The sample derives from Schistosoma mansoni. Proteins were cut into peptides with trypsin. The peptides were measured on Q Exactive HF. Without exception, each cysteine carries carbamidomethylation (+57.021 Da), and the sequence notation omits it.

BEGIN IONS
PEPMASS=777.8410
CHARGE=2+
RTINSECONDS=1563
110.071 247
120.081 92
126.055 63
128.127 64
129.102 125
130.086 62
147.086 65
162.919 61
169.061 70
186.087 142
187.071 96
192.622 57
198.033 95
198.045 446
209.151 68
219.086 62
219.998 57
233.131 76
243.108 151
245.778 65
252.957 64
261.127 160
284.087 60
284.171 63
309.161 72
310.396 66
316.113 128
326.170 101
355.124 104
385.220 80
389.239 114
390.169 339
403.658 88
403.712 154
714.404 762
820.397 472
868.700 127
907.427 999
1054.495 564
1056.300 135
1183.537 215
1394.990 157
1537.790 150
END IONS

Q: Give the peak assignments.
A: 110.071 -> Imm-H, 120.081 -> Imm-F, 129.102 -> y1-H2O, 130.086 -> y1-NH3, 169.061 -> b2-NH3, 186.087 -> b2, 187.071 -> internal GE, 243.108 -> b3, 284.171 -> y2, 316.113 -> internal GEE, 355.124 -> b4-NH3, 385.220 -> y3, 820.397 -> y7, 907.427 -> y8, 1054.495 -> y9, 1183.537 -> y10

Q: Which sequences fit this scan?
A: ANGEEFSSGQYTHK
Probability correct: 0.99